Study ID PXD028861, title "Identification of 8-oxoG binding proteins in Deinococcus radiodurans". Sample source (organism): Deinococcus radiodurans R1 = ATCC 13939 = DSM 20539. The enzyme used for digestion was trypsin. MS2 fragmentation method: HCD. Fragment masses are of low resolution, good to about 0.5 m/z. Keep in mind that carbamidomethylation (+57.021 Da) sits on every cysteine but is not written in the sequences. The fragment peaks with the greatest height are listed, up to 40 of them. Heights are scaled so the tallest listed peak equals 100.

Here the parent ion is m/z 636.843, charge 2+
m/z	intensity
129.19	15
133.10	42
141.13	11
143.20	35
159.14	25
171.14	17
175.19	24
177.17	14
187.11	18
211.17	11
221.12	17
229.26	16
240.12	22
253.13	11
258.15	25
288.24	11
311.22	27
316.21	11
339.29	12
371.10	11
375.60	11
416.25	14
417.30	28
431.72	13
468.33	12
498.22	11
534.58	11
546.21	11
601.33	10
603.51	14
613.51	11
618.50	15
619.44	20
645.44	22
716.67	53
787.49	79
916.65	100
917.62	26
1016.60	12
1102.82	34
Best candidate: GLSVEAAVEELR
Certainty: 99%
Modifications: none
Calculated monoisotopic mass: 1271.6721 Da
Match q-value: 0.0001
Protein's organism: Deinococcus radiodurans
Peak annotations: 175.19 y1; 288.24 y2; 417.30 y3; 546.21 y4; 645.44 y5; 716.67 y6; 787.49 y7; 916.65 y8; 1102.82 y10; 171.14 b2; 258.15 b3; 240.12 b3-H2O; 339.29 b4-H2O; 468.33 b5-H2O; 143.20 a2; 917.62 y8 13C